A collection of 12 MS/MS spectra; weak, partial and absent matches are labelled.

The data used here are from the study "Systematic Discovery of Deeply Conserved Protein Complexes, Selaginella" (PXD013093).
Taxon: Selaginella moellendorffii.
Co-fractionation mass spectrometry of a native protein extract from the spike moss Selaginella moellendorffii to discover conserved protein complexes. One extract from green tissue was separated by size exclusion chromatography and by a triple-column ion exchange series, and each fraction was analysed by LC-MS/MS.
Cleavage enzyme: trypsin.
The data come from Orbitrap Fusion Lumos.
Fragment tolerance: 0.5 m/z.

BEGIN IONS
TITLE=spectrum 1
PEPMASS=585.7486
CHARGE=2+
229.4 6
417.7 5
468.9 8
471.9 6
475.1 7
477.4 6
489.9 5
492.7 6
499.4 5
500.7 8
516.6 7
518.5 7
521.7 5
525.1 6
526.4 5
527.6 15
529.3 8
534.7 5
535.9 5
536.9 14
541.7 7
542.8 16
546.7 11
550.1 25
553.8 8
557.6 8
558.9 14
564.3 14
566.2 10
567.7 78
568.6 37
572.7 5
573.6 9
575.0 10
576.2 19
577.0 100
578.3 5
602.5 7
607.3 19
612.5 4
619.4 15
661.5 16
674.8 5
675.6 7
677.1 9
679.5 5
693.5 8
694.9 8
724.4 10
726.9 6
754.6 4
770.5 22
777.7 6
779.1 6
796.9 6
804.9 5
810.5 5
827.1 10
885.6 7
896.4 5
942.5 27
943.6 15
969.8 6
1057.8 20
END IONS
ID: IN(+0.98)GDYDSETR [98%]
Peak labels: 471.9 [y(8)^2], 529.3 [y(9)^2], 564.3 [b(5)], 577.0 [parent-H2O^2], 607.3 [y(5)], 679.5 [b(6)], 770.5 [y(6)], 942.5 [y(8)], 943.6 [y(8) iso1]

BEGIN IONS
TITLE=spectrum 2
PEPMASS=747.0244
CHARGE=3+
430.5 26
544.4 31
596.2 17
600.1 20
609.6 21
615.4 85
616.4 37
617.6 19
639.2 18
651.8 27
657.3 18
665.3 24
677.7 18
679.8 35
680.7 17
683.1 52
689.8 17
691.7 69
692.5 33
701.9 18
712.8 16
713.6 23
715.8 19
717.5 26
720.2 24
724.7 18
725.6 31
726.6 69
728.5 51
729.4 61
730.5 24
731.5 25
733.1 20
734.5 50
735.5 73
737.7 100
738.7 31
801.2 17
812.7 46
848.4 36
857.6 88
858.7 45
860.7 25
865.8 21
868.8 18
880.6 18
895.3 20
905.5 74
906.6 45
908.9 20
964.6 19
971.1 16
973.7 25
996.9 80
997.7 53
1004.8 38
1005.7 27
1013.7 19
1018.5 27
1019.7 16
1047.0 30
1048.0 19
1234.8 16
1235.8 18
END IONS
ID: FVDM(+15.99)ENKPAWFLEANPEGK as its M+1 isotope [65%]; or FVDM(+15.99)EN(+0.98)KPAWFLEANPEGK [30%]
The 1 Da shift has two readings: isotope or deamidation.
Peak labels (best match): 430.5 [y(4)], 544.4 [y(5)], 596.2 [y(10)^2], 615.4 [y(6)], 616.4 [y(6) iso1], 679.8 [y(12)^2], 691.7 [b(11)^2], 801.2 [y(14)^2], 812.7 [b(13)^2], 857.6 [y(8)], 858.7 [y(8) iso1], 865.8 [y(15)^2], 880.6 [b(7)], 996.9 [y(17)^2], 1004.8 [y(9)], 1005.7 [y(9) iso1], 1234.8 [b(10)]

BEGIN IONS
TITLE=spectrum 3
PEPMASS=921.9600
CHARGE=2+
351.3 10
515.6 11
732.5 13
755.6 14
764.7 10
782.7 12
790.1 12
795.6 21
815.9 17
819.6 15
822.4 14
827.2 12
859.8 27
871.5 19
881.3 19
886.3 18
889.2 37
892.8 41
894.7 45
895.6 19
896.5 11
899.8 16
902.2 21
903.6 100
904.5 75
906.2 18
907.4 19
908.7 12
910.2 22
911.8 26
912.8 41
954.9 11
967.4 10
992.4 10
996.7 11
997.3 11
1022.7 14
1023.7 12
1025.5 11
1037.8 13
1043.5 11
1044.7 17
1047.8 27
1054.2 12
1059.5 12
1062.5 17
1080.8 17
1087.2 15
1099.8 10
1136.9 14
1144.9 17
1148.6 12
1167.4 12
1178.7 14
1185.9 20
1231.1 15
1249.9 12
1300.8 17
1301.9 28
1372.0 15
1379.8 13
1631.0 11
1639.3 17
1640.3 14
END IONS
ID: LVEEADYQVTTELFGK as its M+1 isotope [99%]
Peak labels: 351.3 [y(3)], 795.6 [y(7)], 815.9 [y(14)^2], 894.7 [y(8)], 895.6 [y(8) iso1], 912.8 [parent-H2O^2], 1022.7 [y(9)], 1047.8 [b(9)], 1148.6 [b(10)], 1185.9 [y(10)], 1249.9 [b(11)], 1300.8 [y(11)], 1372.0 [y(12)]

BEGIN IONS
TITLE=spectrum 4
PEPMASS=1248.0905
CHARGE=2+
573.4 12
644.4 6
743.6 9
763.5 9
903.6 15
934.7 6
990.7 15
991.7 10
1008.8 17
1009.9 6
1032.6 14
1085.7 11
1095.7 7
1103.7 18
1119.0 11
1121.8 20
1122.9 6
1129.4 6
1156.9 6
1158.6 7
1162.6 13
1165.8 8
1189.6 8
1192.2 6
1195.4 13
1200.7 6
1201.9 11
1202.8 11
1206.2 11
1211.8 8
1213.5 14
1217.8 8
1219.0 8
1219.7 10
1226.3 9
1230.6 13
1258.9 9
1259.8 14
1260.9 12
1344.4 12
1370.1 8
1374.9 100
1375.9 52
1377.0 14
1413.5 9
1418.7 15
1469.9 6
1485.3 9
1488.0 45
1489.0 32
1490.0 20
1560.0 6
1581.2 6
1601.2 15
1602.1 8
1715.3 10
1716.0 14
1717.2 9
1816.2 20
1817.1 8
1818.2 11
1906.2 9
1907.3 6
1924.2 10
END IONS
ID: TASYGTVTNIIN(+0.98)GGLEC(+57.02)GIGEDPR [95%]
Peak labels: 573.4 [y(5)], 743.6 [y(7)], 763.5 [b(8)-H2O], 903.6 [y(8)], 990.7 [b(10)-H2O], 1008.8 [b(10)], 1009.9 [b(10) iso1], 1032.6 [y(9)], 1103.7 [b(11)-H2O], 1119.0 [y(21)^2], 1121.8 [b(11)], 1122.9 [b(11) iso1], 1202.8 [y(11)], 1219.0 [b(12)-H2O], 1219.7 [b(12)-NH3], 1259.8 [y(12)], 1260.9 [y(12) iso1], 1374.9 [y(13)], 1375.9 [y(13) iso1], 1469.9 [y(14)-H2O], 1488.0 [y(14)], 1489.0 [y(14) iso1], 1601.2 [y(15)], 1602.1 [y(15) iso1], 1715.3 [y(16)], 1816.2 [y(17)], 1817.1 [y(17) iso1], 1906.2 [b(19)-NH3], 1907.3 [b(19)-NH3 iso1]

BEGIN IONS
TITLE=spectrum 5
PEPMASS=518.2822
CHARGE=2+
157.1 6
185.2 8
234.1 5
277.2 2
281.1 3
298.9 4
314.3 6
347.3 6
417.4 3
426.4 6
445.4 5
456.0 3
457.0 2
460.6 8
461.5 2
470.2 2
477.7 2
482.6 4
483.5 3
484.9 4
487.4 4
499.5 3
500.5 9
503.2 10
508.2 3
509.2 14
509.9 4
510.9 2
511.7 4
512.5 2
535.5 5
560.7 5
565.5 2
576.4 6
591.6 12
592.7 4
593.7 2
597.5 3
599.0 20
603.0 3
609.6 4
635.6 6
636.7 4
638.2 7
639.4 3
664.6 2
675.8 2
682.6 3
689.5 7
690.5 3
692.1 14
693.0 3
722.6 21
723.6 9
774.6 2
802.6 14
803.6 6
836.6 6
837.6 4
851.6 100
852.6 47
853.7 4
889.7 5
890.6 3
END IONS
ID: AIEMMLLSK [99%]
Peak labels: 185.2 [b(2)], 314.3 [b(3)], 347.3 [y(3)], 445.4 [b(4)], 460.6 [y(4)], 461.5 [y(4) iso1], 576.4 [b(5)], 591.6 [y(5)], 592.7 [y(5) iso1], 689.5 [b(6)], 690.5 [b(6) iso1], 722.6 [y(6)], 723.6 [y(6) iso1], 802.6 [b(7)], 803.6 [b(7) iso1], 851.6 [y(7)], 852.6 [y(7) iso1], 889.7 [b(8)], 890.6 [b(8) iso1]

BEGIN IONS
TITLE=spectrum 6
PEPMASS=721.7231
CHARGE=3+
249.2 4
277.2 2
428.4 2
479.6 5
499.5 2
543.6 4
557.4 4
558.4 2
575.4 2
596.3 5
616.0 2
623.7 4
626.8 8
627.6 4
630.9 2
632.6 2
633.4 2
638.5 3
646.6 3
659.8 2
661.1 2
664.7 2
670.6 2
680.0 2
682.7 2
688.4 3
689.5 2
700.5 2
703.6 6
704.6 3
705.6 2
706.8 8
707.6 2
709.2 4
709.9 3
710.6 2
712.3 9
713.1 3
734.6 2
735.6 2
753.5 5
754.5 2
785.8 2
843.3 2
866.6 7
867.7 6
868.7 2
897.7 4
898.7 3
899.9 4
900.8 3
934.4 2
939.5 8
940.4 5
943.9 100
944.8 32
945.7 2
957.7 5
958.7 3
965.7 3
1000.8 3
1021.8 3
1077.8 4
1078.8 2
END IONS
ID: YISDDIQELKPTLFAGVPR as its M+1 isotope [99%]
Peak labels: 249.2 [a(2)], 277.2 [b(2)], 543.6 [y(10)^2], 646.6 [y(6)], 664.7 [y(12)^2], 939.5 [y(9)-H2O], 940.4 [y(9)-H2O iso1], 943.9 [y(17)^2], 957.7 [y(9)], 958.7 [y(9) iso1], 1077.8 [b(9)], 1078.8 [b(9) iso1]

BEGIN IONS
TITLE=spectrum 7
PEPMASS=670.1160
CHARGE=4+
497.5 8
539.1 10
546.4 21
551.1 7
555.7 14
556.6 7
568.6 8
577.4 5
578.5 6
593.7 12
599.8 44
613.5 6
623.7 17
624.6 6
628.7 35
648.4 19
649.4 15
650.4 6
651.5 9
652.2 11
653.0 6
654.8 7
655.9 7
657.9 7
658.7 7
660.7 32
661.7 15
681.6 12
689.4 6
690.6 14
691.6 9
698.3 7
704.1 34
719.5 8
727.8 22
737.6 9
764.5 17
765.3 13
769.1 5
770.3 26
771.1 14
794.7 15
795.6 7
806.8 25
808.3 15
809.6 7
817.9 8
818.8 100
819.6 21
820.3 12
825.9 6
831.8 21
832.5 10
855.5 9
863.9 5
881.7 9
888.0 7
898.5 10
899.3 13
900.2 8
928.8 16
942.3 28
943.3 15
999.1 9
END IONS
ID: LAALQALLSC(+57.02)PTASIHTEKPQADIK as its M+1 isotope [98%]
Peak labels: 599.8 [y(16)^3], 628.7 [y(17)^3], 704.1 [y(19)^3], 719.5 [y(13)^2], 770.3 [y(21)^3 or y(14)^2], 818.8 [y(15)^2], 898.5 [y(16)^2]

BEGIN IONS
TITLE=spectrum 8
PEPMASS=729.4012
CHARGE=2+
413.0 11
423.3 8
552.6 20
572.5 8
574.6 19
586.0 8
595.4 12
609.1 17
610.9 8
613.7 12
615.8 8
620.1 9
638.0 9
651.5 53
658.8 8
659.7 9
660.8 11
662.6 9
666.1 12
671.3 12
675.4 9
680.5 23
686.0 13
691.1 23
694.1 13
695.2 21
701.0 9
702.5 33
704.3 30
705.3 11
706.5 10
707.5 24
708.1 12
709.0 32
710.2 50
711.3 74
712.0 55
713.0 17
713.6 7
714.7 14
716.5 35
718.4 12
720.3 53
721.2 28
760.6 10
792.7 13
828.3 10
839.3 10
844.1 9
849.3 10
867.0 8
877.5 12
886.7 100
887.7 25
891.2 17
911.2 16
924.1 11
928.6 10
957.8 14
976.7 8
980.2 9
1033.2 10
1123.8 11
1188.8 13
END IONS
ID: GVISGSAPSKPAATSK [99%]
Peak labels: 572.5 [b(7)], 574.6 [y(6)], 651.5 [y(14)^2 or b(8)-H2O], 701.0 [y(15)^2], 702.5 [y(7)], 720.3 [parent-H2O^2], 886.7 [y(9)], 887.7 [y(9) iso1], 957.8 [y(10)], 1123.8 [b(13)], 1188.8 [y(13)]

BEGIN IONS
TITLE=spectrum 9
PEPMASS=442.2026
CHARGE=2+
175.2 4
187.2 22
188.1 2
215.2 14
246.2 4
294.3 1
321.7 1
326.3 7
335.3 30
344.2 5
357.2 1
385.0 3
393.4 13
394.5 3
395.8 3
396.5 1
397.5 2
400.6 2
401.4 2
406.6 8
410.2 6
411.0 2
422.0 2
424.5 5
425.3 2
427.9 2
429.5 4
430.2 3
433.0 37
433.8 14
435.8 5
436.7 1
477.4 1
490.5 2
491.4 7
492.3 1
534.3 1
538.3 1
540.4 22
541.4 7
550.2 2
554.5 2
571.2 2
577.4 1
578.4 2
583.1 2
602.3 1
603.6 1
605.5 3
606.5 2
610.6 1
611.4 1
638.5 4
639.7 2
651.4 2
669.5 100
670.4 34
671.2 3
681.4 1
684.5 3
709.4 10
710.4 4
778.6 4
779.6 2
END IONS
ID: DVEM(+15.99)FAR [99%]
Peak labels: 175.2 [y(1)], 187.2 [a(2)], 215.2 [b(2)], 246.2 [y(2)], 326.3 [b(3)-H2O], 335.3 [y(5)^2], 344.2 [b(3)], 393.4 [y(3)], 394.5 [y(3) iso1], 433.0 [parent-H2O^2], 491.4 [b(4)], 492.3 [b(4) iso1], 540.4 [y(4)], 541.4 [y(4) iso1], 638.5 [b(5)], 651.4 [y(5)-H2O], 669.5 [y(5)], 670.4 [y(5) iso1], 709.4 [b(6)], 710.4 [b(6) iso1]

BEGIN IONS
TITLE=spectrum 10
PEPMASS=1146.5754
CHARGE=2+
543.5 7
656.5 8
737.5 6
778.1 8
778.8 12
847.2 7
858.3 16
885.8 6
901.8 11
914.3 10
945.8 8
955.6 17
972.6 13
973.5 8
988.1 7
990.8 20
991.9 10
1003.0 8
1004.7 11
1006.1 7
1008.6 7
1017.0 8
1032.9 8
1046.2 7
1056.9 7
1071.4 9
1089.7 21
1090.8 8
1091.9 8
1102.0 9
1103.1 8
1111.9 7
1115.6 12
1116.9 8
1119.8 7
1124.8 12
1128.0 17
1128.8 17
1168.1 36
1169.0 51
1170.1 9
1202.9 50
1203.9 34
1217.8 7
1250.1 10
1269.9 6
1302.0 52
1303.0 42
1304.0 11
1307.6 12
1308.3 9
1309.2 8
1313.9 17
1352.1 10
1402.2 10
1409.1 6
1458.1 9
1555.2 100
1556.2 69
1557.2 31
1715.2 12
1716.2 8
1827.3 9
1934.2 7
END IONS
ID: SSVESSC(+57.02)PGVVSC(+57.02)ADLLALIAR as its M+1 isotope [90%]
Peak labels: 543.5 [y(5)], 656.5 [y(6)], 737.5 [b(7)], 778.1 [y(15)^2], 858.3 [y(16)^2], 901.8 [y(17)^2], 955.6 [y(9)], 972.6 [b(10)-H2O], 973.5 [b(10)-H2O iso1], 990.8 [b(10)], 991.9 [b(10) iso1], 1089.7 [b(11)], 1090.8 [b(11) iso1], 1115.6 [y(10)], 1202.9 [y(11)], 1203.9 [y(11) iso1], 1302.0 [y(12)], 1303.0 [y(12) iso1], 1458.1 [y(14)], 1555.2 [y(15)], 1556.2 [y(15) iso1], 1715.2 [y(16)], 1716.2 [y(16) iso1]

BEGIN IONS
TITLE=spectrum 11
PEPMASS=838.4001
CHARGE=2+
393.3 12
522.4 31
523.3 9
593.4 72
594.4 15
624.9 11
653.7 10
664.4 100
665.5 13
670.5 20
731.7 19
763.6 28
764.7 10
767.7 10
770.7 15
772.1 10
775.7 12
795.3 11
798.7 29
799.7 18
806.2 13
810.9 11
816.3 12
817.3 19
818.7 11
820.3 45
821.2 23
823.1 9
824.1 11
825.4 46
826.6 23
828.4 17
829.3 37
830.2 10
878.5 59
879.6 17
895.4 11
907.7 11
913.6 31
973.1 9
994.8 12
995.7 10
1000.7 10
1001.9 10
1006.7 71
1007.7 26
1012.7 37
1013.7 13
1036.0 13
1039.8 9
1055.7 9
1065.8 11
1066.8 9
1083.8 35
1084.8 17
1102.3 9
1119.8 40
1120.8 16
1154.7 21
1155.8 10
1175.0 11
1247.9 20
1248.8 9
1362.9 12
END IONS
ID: VDVDQLQDVAAEW(+31.99)R [85%]
Peak labels: 393.3 [y(2)], 522.4 [y(3)], 523.3 [y(3) iso1], 593.4 [y(4)], 594.4 [y(4) iso1], 664.4 [y(5)], 665.5 [y(5) iso1], 670.5 [b(6)], 731.7 [y(12)^2], 763.6 [y(6)], 764.7 [y(6) iso1], 798.7 [b(7)], 799.7 [b(7) iso1], 829.3 [parent-H2O^2], 878.5 [y(7)], 879.6 [y(7) iso1], 913.6 [b(8)], 1006.7 [y(8)], 1007.7 [y(8) iso1], 1012.7 [b(9)], 1013.7 [b(9) iso1], 1065.8 [b(10)-H2O], 1066.8 [b(10)-H2O iso1], 1083.8 [b(10)], 1084.8 [b(10) iso1], 1119.8 [y(9)], 1120.8 [y(9) iso1], 1154.7 [b(11)], 1155.8 [b(11) iso1], 1247.9 [y(10)], 1248.8 [y(10) iso1], 1362.9 [y(11)]

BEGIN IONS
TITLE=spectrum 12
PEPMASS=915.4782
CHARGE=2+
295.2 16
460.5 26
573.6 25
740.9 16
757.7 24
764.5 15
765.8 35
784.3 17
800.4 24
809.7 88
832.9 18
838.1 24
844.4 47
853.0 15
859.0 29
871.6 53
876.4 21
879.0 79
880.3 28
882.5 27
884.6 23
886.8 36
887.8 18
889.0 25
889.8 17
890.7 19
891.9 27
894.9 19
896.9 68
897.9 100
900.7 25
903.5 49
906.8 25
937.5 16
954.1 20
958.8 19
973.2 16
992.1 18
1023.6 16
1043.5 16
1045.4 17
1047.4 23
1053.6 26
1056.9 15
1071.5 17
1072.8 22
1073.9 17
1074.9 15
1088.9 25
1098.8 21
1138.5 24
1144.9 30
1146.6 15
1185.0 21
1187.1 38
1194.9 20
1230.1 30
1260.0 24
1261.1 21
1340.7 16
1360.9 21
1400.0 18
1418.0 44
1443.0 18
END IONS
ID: IVSIGTDAN(+0.98)GNVDIAELK [70%]; or IVSIGTDANGN(+0.98)VDIAELK [30%]
Localization is not certain.
Peak labels (best match): 460.5 [y(4)], 573.6 [y(5)], 757.7 [b(8)], 809.7 [y(16)^2], 906.8 [parent-H2O^2], 958.8 [y(9)], 1144.9 [y(11)], 1260.0 [y(12)], 1261.1 [y(12) iso1], 1360.9 [y(13)], 1400.0 [y(14)-H2O], 1418.0 [y(14)]